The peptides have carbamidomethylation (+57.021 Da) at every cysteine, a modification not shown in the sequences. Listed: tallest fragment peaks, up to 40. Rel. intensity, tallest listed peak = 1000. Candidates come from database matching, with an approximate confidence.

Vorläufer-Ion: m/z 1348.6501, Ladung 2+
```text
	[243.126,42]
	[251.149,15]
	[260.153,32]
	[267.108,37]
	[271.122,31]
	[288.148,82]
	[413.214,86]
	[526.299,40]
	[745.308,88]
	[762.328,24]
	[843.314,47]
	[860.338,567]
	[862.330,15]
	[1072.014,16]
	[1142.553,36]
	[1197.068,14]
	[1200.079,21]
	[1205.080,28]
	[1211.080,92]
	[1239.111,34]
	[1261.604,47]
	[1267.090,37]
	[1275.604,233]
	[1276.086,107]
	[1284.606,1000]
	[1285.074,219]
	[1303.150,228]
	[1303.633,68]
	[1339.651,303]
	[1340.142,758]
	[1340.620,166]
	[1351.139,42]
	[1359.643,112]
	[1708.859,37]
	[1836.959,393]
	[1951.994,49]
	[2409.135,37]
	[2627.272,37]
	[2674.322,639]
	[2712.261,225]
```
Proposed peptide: unidentified
Neutral mass: 2695.286 Da

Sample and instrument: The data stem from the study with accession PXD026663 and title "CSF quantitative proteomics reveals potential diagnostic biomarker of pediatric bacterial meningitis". Organism: Homo sapiens. Conditions of this sample: material: cerebrospinal fluid. Digestion: trypsin. Mass spectrometer used: Q Exactive. Processing: isotope clusters collapsed and converted to charge 1; other peaks left as measured.